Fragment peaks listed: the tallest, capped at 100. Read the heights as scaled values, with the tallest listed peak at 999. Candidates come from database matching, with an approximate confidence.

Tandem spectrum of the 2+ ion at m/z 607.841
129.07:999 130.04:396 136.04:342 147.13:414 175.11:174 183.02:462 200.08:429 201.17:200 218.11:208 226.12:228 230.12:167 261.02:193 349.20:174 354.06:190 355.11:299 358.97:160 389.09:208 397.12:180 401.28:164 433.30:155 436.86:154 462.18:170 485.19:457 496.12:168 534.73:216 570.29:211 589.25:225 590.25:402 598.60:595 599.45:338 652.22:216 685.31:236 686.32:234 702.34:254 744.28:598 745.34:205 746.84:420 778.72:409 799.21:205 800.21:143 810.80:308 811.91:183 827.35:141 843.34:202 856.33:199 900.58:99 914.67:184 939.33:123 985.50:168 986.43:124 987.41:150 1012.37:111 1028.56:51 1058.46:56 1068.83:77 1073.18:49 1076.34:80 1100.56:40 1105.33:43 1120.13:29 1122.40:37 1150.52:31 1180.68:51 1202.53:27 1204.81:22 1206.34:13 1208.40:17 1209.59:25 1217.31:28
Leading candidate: QTAAVTASPQLK
ID confidence: 0.98
Mods: none | Molecular formula: C52H91N15O18 | Bonds covered: 7 of 11 | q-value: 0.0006 | Precursor neutral mass: 1213.667 Da
Fragment annotation: y1-H2O (129.07), y1 (147.13), b2 (230.12), b4-H2O (354.06), b4-NH3 (355.11), y4 (485.19), precursor-H2O 2+ (598.60), a8 (702.34), y7 (744.28), y7 iso1 (745.34), b9 (827.35), y8 (843.34), y9 (914.67), y10 (985.50), y10 iso1 (986.43)

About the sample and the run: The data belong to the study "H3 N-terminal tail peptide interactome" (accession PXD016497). The sample was obtained from Xenopus laevis. Experimental condition: material: egg extract; extract: biotinylated H3.3 N-terminal tail peptide pull-down, streptavidin beads. Protease: trypsin. Fragmentation: HCD; instrument: Orbitrap Fusion. Low-resolution MS/MS; allow 0.5 m/z on fragment masses.